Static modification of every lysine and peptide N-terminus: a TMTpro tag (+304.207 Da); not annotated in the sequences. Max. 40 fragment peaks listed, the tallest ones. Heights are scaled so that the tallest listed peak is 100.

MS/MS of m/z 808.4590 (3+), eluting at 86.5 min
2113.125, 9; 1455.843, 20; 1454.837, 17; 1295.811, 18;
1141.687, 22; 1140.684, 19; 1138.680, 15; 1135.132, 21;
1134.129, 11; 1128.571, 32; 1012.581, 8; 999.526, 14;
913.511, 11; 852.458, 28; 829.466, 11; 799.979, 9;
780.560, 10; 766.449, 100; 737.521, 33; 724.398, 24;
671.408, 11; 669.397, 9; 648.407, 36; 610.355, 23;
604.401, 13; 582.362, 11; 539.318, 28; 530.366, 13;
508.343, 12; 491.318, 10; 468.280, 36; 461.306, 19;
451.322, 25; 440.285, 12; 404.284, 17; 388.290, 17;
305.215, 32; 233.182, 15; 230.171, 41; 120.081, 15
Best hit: YAANQFEPKPSMK
How sure: 99%
Precursor mass error: +2.1 ppm
Explained intensity: 57%
Backbone bonds with an ion: 11 of 12
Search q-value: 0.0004
Protein: Klotho (Kl, O35082)
Residues: 932-944
Explained peaks:
- imm. F, 120.081
- tag ion, 305.215
- a(1)+, 440.285
- y(1)+, 451.322
- b(1)+, 468.280
- PK internal, 530.366
- b(2)+, 539.318
- y(2)+, 582.362
- b(3)+, 610.355
- y(6)++, 648.407
- y(3)+, 669.397
- b(4)+, 724.398
- y(4)+, 766.449
- b(9)++, 829.466
- b(5)+, 852.458
- b(6)+, 999.526
- b(7)+, 1128.571
- y(6)+, 1295.811
Probable co-eluting peptide: VSIVNQYGK, charge 2, m/z 808.49; its peaks: b(2)+ 491.318, y(2)+ 508.343, b(3)+ 604.401, y(3)+ 671.408, y(5)+ 913.511, y(6)+ 1012.581

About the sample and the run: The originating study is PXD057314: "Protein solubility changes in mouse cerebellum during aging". Species: Mus musculus. Conditions of this sample: run type: fraction series; material: cerebellum; fraction: 20. Cleaved with trypsin. MS instrument: Orbitrap Exploris 480 | fragmentation: HCD.